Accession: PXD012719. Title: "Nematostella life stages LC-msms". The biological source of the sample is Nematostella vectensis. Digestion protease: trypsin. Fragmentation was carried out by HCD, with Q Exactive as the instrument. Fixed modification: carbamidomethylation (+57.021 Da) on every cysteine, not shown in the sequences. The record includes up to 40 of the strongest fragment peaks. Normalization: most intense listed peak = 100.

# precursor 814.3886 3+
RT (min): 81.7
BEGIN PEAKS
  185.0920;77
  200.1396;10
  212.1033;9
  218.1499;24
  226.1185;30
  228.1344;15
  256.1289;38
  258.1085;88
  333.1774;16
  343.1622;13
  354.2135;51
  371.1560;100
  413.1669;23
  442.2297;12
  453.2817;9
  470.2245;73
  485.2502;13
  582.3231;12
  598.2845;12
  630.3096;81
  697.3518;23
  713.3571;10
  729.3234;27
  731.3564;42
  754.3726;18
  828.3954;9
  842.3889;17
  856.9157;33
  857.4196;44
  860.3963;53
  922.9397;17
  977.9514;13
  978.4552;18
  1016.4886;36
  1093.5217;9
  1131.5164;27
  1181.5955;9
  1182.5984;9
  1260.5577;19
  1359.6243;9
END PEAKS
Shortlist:
1. (+43.01)-AAADVQMPQKVENGVETPAEDAK	25%
2. AAADVQMPQK(+43.01)VENGVETPAEDAK	10%
3. something else	65%
Localization is not certain.
Neutral mass: 2440.144 Da
Ion assignments, taking the likeliest candidate:
BEGIN PEAKS
  185.0920;77 [?]
  200.1396;10 [y2-H2O]
  212.1033;9 [?]
  218.1499;24 [y2]
  226.1185;30 [?]
  228.1344;15 [?]
  256.1289;38 [?]
  258.1085;88 [int AAD]
  333.1774;16 [y3]
  343.1622;13 [int DVQ]
  354.2135;51 [int PQK]
  371.1560;100 [?]
  413.1669;23 [int PAED]
  442.2297;12 [?]
  453.2817;9 [int PQKV]
  470.2245;73 [?]
  485.2502;13 [int MPQK]
  582.3231;12 [int PQKVE]
  598.2845;12 [?]
  630.3096;81 [y6]
  697.3518;23 [?]
  713.3571;10 [?]
  729.3234;27 [?]
  731.3564;42 [y7]
  754.3726;18 [?]
  828.3954;9 [?]
  842.3889;17 [y8-H2O]
  856.9157;33 [?]
  857.4196;44 [?]
  860.3963;53 [y8]
  922.9397;17 [?]
  977.9514;13 [?]
  978.4552;18 [?]
  1016.4886;36 [y10]
  1093.5217;9 [?]
  1131.5164;27 [?]
  1181.5955;9 [?]
  1182.5984;9 [b11]
  1260.5577;19 [?]
  1359.6243;9 [?]
END PEAKS